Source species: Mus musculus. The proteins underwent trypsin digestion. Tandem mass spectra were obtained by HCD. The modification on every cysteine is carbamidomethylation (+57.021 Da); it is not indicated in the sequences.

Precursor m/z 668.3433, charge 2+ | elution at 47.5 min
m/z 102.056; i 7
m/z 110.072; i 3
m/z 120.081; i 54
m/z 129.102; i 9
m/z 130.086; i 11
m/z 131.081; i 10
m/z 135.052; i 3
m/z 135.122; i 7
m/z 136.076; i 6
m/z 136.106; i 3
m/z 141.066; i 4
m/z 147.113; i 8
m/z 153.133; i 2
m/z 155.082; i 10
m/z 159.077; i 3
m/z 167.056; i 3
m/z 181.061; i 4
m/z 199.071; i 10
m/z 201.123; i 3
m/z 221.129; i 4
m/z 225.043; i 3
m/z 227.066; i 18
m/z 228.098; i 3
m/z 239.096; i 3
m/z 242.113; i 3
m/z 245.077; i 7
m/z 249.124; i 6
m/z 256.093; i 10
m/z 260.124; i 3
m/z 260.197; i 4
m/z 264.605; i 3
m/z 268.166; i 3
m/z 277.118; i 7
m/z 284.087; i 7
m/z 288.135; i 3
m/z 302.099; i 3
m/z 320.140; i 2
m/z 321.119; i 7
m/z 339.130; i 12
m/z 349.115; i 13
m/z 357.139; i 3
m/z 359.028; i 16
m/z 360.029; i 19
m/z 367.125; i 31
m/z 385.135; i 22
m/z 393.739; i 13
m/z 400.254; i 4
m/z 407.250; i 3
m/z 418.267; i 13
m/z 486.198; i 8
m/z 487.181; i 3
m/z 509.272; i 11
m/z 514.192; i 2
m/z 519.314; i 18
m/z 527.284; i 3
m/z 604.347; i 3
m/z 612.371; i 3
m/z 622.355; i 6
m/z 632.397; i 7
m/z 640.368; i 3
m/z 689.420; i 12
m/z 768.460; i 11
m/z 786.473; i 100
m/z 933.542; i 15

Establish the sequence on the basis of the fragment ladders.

The precursor at m/z 668.3433 with charge 2+ has a neutral mass of 1334.672 Da.

Starting from water plus a proton (19.018), the y series reads from the C-terminus:
y1 147.113: +128.095 = K
y2 260.197: +113.084 = L/I
y4 418.267: +158.070 = a mass that would fit A + S, or G + T
y5 519.314: +101.047 = T
y6 632.397: +113.083 = L/I
y7 689.420: +57.023 = G
y8 786.473: +97.053 = P
y9 933.542: +147.069 = F
Gap from the last y ion to MH+: 402.14 = a gap, not read here

b-ion series, N-terminus onward, starting at 1.007 (a proton):
b2 245.077: +244.070 = a mass that would fit D + E, or M(+15.99) + P
b3 302.099: +57.022 = G

b 302.099 plus y 933.542 differs from the neutral mass plus two protons by 101.05 = T

Together the steps give [244.070]GTFPGLT[158.070]LK, with each open stretch written as its mass. Read L as L or I.

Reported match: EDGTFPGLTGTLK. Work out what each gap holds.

244.070 = ED (calculated 244.070)
158.070 = GT (calculated 158.069)
Peptide mass: 1334.672 Da (calculated).

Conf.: secure
Fragment ions:
147.113	y1
260.197	y2
418.267	y4
519.314	y5
632.397	y6
689.420	y7
786.473	y8
393.739	y8 2+
933.542	y9
245.077	b2
302.099	b3
129.102	y1-H2O
130.086	y1-NH3
400.254	y4-H2O
768.460	y8-H2O
227.066	b2-H2O
284.087	b3-H2O
385.135	b4-H2O
102.056	a1
131.081	internal GT-CO
141.066	internal GT-H2O
155.082	internal PG
159.077	internal GT
221.129	internal TF-CO
242.113	internal TGT-H2O
249.124	internal TF
260.124	internal TGT
268.166	internal PGL
527.284	internal PGLTGT
120.081	immonium F